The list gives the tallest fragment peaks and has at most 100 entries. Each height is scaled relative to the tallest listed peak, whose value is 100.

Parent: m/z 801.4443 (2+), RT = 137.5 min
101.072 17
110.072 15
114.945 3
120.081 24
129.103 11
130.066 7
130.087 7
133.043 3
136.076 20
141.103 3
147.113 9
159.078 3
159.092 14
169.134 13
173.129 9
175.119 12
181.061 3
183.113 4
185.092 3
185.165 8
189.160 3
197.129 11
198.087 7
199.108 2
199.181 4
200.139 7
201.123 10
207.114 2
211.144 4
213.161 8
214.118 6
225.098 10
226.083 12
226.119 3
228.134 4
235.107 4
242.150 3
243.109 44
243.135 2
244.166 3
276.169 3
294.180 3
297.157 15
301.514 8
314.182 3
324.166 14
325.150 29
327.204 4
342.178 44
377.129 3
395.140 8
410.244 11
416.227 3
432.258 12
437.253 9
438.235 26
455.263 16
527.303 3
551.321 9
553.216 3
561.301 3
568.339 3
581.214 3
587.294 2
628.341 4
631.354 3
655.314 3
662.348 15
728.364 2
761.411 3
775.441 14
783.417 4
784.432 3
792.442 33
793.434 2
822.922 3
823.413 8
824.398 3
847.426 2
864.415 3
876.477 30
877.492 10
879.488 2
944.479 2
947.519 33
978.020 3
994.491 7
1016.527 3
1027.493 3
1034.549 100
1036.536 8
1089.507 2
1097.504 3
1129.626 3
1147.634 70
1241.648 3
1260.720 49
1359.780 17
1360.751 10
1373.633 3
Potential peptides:
  QNVLLSATITEGLSR | likely
  QNVLLSATLTEGVTR | unlikely
Another sequence also explains some of the peaks.
Observed mass: 1600.874 Da
Assigned peaks for the first candidate: 175.12 y1, 432.26 y4, 561.30 y5, 662.35 y6, 775.44 y7, 876.48 y8, 947.52 y9, 1034.55 y10, 1147.63 y11, 1260.72 y12, 1359.78 y13, 243.11 b2, 342.18 b3, 455.26 b4, 568.34 b5, 1016.53 y10-18, 1129.63 y11-18, 225.10 b2-18, 226.08 b2-17, 324.17 b3-18, 325.15 b3-17, 437.25 b4-18, 438.24 b4-17, 551.32 b5-17, 101.07 a1, 314.18 a3, 792.44 precursor-18(2+), 159.08 internal SA, 173.13 internal LS-28, 183.11 internal LS-18, 185.17 internal VL-28, 201.12 internal LS, 213.16 internal VL, 214.12 internal NV, 327.20 internal NVL

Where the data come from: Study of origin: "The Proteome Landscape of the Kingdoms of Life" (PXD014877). Proteolysis: trypsin. The spectra come from Q Exactive, and fragmentation was by HCD.